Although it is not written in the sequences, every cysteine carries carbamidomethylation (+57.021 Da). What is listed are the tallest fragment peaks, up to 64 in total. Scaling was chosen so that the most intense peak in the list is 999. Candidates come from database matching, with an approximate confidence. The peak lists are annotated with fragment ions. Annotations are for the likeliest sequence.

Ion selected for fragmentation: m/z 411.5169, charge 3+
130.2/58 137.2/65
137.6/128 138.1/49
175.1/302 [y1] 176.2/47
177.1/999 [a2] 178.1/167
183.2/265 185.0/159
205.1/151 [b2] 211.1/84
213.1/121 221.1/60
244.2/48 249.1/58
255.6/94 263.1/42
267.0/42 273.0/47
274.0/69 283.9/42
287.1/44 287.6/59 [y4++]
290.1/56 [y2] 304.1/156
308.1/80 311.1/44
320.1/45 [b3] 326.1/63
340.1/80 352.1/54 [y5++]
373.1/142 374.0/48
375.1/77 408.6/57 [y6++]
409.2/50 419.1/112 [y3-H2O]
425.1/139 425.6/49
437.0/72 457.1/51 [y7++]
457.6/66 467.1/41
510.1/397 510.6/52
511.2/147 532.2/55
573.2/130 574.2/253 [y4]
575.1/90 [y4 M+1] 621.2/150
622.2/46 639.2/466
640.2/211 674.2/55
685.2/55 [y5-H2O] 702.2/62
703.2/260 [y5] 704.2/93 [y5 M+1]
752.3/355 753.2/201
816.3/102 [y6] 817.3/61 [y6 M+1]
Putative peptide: GFDPLEHM[Oxidation]DR 0.99
Monoisotopic mass: 1231.5292 Da; Mass error: -0.2 ppm; Cleavages seen: 7 of 9; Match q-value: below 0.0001; Protein match: 3-oxoacyl-[acyl-carrier-protein] synthase 2 (Tery_0451, Q119B4); Species: Trichodesmium erythraeum; Measured neutral mass: 1231.529 Da; Order not fixed by the main ion series: G1-F2, H7-M8

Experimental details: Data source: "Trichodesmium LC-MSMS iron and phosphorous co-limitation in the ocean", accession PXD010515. Origin (species): Trichodesmium erythraeum IMS101. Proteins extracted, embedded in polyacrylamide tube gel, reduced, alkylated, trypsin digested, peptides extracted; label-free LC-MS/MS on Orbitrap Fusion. Experimental condition: strain: IMS101. The digestion used trypsin. Instrument of acquisition: Orbitrap Fusion. Fragment masses are of low resolution, good to about 0.5 m/z.